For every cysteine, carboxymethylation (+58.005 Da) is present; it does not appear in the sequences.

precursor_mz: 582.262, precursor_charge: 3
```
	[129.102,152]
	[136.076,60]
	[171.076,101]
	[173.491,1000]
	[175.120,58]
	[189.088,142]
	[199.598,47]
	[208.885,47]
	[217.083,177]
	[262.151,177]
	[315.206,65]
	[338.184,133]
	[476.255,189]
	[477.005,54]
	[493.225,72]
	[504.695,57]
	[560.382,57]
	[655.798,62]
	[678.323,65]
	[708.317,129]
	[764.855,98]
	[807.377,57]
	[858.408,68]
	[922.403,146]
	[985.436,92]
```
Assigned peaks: 175.120 y1; 262.151 y2; 985.436 y8; 493.225 y8++; 708.317 y12++; 764.855 y13++; 217.083 b2; 655.798 y11-H2O++; 189.088 a2
Proposed peptide: SELSQSQHEVNEDSR - 90%
Modifications: none | Share of listed intensity explained: 30% | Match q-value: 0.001 | Protein's organism: Homo sapiens | Neutral mass: 1743.764 Da

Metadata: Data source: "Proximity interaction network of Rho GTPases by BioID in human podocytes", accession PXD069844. The sample was prepared from Homo sapiens. Sample details: material: immortalized podocytes, streptavidin pulldown; treatment: BioID bait Rac1; genotype: wild type. The sample was digested using trypsin. Analysis was carried out on Orbitrap Fusion.